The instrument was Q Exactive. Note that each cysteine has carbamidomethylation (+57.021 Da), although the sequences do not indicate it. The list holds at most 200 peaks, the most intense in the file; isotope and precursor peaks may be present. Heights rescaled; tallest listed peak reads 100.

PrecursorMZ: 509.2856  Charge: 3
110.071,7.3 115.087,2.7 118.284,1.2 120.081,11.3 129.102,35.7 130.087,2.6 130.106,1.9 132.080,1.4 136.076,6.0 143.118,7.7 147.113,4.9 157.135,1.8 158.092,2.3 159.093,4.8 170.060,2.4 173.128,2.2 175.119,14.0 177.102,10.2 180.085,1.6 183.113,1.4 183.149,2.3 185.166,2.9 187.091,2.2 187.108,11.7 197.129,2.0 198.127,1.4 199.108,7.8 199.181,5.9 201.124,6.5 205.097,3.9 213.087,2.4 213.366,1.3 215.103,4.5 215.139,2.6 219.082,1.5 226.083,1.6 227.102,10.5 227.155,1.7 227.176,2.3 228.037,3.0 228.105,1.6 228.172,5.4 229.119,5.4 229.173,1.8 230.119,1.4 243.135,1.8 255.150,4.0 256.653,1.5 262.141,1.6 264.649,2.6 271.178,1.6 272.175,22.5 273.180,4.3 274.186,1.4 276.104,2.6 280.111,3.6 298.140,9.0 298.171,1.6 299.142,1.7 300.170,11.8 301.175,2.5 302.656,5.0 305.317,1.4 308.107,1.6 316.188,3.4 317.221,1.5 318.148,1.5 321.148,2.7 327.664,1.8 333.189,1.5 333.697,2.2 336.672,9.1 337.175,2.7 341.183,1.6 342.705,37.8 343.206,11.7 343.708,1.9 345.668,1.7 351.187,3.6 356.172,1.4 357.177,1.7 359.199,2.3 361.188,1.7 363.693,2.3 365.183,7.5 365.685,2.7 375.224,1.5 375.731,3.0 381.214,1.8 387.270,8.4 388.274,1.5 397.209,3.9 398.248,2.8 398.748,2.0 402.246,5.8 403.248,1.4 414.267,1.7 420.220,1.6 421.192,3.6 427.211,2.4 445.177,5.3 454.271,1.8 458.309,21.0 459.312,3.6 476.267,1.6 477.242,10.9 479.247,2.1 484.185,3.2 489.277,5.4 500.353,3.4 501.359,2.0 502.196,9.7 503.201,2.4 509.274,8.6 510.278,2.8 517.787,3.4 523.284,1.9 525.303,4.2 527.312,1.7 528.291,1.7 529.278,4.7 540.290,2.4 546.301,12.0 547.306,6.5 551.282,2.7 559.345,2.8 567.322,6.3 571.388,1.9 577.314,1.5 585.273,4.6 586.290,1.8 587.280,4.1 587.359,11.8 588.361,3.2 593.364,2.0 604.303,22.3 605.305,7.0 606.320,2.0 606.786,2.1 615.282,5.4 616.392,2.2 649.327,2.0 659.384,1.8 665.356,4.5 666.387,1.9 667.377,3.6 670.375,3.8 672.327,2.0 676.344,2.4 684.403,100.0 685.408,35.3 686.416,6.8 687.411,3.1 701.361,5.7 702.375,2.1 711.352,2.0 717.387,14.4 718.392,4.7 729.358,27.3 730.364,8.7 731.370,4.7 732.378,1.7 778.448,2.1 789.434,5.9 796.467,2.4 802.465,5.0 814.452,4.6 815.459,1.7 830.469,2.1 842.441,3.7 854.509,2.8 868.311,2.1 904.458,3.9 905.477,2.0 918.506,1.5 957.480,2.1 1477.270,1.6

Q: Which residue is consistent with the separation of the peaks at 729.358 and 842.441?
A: The spacing of 113.083 matches leucine or isoleucine (L/I), whose residue mass is 113.084.

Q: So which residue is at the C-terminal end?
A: R = arginine.

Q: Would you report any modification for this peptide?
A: Yes, record oxidation on M6.

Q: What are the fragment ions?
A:
175.119 → y1 +R
387.270 → y3 +VL
458.309 → y4 +A
684.403 → y6 +PE
342.705 → y6++
854.509 → y8 +GL
228.172 → b2 +KV
525.303 → b5 +PEA
336.672 → b6++ +M(ox)
729.358 → b7 +G
365.183 → b7++
842.441 → b8 +L
158.092 → y1-NH3
271.178 → y2-NH3
666.387 → y6-H2O
667.377 → y6-NH3
333.697 → y6-H2O++
327.664 → b6-H2O++
665.356 → b7-CH4SO
711.352 → b7-H2O
778.448 → b8-CH4SO
701.361 → a7
814.452 → a8
276.104 → internal AM(ox)G
298.140 → internal PEA
318.148 → internal M(ox)GL
397.209 → internal VPEA
445.177 → internal PEAM(ox)
502.196 → internal PEAM(ox)G
615.282 → internal PEAM(ox)GL
229.173 → b2 iso1
299.142 → internal PEA iso1
337.175 → b6++ iso1
343.206 → y6++ iso1
343.708 → y6++ iso2
365.685 → b7++ iso1
388.274 → y3 iso1
459.312 → y4 iso1
503.201 → internal PEAM(ox)G iso1
685.408 → y6 iso1
686.416 → y6 iso2
687.411 → y6 iso3
702.375 → a7 iso1
730.364 → b7 iso1
731.370 → b7 iso2
732.378 → b7 iso3
815.459 → a8 iso1

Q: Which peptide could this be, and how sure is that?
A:
- KVPEAM(ox)GLPEAVLR [confident]